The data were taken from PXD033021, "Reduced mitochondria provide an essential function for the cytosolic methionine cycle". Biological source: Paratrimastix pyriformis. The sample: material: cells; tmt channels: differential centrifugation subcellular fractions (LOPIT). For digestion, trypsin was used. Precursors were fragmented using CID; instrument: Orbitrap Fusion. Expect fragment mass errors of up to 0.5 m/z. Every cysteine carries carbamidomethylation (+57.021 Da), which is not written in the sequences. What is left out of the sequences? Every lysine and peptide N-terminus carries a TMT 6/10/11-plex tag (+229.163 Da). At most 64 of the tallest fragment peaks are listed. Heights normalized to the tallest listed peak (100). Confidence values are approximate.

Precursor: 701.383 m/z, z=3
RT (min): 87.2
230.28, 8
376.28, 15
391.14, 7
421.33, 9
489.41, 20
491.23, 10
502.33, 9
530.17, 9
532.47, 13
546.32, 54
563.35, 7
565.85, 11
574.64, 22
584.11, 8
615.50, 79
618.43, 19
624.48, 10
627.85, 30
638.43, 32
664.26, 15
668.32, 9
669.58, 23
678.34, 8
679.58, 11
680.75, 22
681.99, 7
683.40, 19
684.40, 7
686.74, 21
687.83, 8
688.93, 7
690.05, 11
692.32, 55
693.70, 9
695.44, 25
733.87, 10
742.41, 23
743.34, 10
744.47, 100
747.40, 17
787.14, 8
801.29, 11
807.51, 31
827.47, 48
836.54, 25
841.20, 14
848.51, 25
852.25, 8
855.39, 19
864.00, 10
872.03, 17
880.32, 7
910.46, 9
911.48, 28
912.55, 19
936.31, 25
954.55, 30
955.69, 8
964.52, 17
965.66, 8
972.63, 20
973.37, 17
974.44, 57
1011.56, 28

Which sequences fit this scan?
YHPDVIHYTEELK
Chance of being right: 0.99

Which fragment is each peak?
376.28	y1
489.41	y2
618.43	y3
747.40	y4
848.51	y5
1011.56	y6
787.14	y11++
742.41	b4
954.55	b6
546.32	b7++
627.85	b8++
678.34	b9++
807.51	b11++
864.00	b12++
669.58	b9-H2O++
733.87	b10-H2O++
502.33	a2
421.33	b5++ or y8+++
695.44	precursor-H2O+++
743.34	b4 isotope
955.69	b6 isotope

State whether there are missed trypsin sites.
No, none.

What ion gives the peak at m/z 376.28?
The signal at m/z 376.28 is annotated y1: the last residue (K), charge 1+.

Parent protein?
Xaa-Pro dipeptidase (PAPYR_15, A0ABQ8V168), residues 126 to 138.

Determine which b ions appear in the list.
b4, b6, b7, b8, b9, b11 and b12.